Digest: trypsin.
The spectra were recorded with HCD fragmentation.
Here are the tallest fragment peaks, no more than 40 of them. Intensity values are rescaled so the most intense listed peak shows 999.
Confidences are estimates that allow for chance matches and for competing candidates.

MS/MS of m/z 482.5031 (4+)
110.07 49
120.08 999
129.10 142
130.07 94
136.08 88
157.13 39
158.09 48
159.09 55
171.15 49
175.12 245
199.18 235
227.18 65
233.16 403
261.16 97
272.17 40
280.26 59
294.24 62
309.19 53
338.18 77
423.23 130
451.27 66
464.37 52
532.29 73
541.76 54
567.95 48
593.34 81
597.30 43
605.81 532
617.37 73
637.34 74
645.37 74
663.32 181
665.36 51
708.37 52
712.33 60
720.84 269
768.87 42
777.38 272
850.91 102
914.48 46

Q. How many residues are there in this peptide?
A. The peptide has 14 residues.

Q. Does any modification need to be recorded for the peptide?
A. Yes. Reportable: carbamidomethylation on C9.

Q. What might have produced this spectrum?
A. ILFLDDKRC[+57.0215]EWIYR
ID confidence: 0.99
Next best: none close

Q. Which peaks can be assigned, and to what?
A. 120.08 is F immonium; 605.81 is y8^2; 233.16 is internal-LF-28; 777.38 is y11^2; 720.84 is y10^2; 175.12 is y1; 199.18 is a2; 663.32 is y9^2; 850.91 is y12^2; 261.16 is internal-LF; 136.08 is Y immonium; 338.18 is y2; 637.34 is y4; 451.27 is y3; 227.18 is b2; 712.33 is y10-17^2; 159.09 is W immonium; 541.76 is y7^2; 158.09 is y1-17; 597.30 is y8-17^2; 768.87 is y11-17^2